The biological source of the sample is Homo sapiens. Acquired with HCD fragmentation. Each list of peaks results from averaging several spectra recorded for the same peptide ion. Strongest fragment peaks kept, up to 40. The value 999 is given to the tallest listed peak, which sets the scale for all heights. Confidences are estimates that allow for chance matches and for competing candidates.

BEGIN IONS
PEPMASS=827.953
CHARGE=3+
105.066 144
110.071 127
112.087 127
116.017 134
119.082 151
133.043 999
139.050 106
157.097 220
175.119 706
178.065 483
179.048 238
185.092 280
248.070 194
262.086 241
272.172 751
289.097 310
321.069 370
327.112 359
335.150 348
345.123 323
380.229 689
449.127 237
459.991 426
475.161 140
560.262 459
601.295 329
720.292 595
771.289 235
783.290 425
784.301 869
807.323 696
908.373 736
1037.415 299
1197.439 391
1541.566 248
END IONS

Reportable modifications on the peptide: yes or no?
Reportable modification: yes; carbamidomethylation on C2, carbamidomethylation on C6, carbamidomethylation on C7, carbamidomethylation on C11, carbamidomethylation on C12, carbamidomethylation on C16 and carbamidomethylation on C17.

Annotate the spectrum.
R-NH3 immonium: 112.087
C(cam) immonium: 133.043
int PS-CO: 157.097
y1: 175.119
int PS: 185.092
int SC[+57.0215]: 248.070
b2: 262.086
y2: 272.172
int C[+57.0215]Q: 289.097
int C[+57.0215]C[+57.0215]: 321.069
int PSC[+57.0215]-H2O: 327.112
int PSC[+57.0215]: 345.123
int C[+57.0215]C[+57.0215]Q: 449.127
b5-H2O: 475.161
y4: 560.262
y5: 720.292
y12++: 771.289
y6: 807.323
y7: 908.373
y8: 1037.415
y9: 1197.439
y12: 1541.566

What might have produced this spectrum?
TC[+57.0215]GSSC[+57.0215]C[+57.0215]QPSC[+57.0215]C[+57.0215]ETSC[+57.0215]C[+57.0215]QPR
Estimated confidence: very strong, 99%
Not ruled out: none in contention

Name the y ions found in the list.
y1, y2, y4, y5, y6, y7, y8, y9 and y12.